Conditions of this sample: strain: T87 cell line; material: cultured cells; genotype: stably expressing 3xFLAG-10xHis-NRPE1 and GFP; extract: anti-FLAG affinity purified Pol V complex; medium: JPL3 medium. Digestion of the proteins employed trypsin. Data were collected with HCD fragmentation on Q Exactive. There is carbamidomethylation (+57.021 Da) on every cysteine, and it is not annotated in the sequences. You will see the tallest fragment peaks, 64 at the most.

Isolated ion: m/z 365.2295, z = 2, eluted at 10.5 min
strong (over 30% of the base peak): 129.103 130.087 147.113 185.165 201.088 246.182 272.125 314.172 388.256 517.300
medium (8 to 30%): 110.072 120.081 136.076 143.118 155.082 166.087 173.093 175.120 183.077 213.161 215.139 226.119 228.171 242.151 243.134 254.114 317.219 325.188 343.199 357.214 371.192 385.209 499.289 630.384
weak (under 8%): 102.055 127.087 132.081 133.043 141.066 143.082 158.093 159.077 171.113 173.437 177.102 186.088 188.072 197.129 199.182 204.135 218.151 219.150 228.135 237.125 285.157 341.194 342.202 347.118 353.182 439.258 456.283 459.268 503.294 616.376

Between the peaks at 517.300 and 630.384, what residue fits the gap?
With a residue mass of 113.084, leucine or isoleucine (L/I) matches the gap of 113.084.

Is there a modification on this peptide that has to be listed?
No modification to report.

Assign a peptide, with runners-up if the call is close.
VLEAAVK, 99%

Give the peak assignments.
102.06 is imm. E, 129.10 is y1-H2O, 130.09 is y1-NH3, 143.08 is AA internal, 143.12 is AV-CO internal, 147.11 is y1, 171.11 is AV internal, 173.09 is EA-CO internal, 183.08 is EA-H2O internal, 185.17 is a2, 201.09 is EA internal, 213.16 is b2, 215.14 is LE-CO internal, 228.17 is y2-H2O, 242.15 is AAV internal, 243.13 is LE internal, 246.18 is y2, 254.11 is EAA-H2O internal, 272.13 is EAA internal, 314.17 is LEA internal, 317.22 is y3, 342.20 is b3, 371.19 is EAAV internal, 385.21 is LEAA internal, 388.26 is y4, 499.29 is y5-H2O, 517.30 is y5, 630.38 is y6

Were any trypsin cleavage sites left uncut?
No site was missed.

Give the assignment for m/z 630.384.
m/z 630.384, ion y6, the last 6 residues (LEAAVK), charge 1+.

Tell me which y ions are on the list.
y1, y2, y3, y4, y5 and y6.

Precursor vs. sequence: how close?
The error is +1.7 ppm relative to the theoretical m/z of 365.2289.